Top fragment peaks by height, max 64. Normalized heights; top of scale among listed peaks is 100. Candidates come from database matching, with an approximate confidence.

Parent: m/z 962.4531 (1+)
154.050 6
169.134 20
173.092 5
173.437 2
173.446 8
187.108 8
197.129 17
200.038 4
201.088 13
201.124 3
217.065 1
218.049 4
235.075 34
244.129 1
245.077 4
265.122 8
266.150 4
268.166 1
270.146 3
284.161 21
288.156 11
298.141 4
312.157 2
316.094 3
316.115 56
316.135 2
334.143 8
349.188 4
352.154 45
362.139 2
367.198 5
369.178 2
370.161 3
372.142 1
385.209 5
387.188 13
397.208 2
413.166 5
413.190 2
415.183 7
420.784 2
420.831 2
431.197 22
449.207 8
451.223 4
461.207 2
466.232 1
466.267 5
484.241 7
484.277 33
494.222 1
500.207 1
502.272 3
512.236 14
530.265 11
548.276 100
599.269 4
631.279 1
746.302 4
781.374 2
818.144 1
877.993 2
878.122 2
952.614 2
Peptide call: AEDVPVSM(+15.99)V
How sure: very high, 99%
Precursor error: +3.3 ppm | Bond coverage: 6 of 8 | Source protein: Mucin-16 (MUC16, Q8WXI7) | Residues: 3702-3710 | Order not shown by the fragments: A1-E2, M8-V9
Fragment ions: {"y2": 265.122, "y3": 352.154, "y4": 451.223, "y5": 548.276, "b2": 201.088, "b3": 316.115, "b4": 415.183, "b5": 512.236, "y2-CH4SO": 201.124, "y3-CH4SO": 288.156, "y3-H2O": 334.143, "y5-CH4SO": 484.277, "y5-H2O": 530.265, "b5-H2O": 494.222, "b8-CH4SO": 781.374, "a2": 173.092, "a4": 387.188, "a5": 484.241, "internal VP-CO": 169.134, "internal VS": 187.108, "internal VP": 197.129, "internal SM(+15.99)-H2O": 217.065, "internal SM(+15.99)": 235.075, "internal ED": 245.077, "internal PVS-H2O": 266.150, "internal PVS": 284.161, "internal DVP": 312.157, "internal PVSM(+15.99)": 431.197}

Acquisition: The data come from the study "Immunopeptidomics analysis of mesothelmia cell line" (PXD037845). Species: Homo sapiens. The workflow contained no protease digestion step. Instrument = Orbitrap Fusion.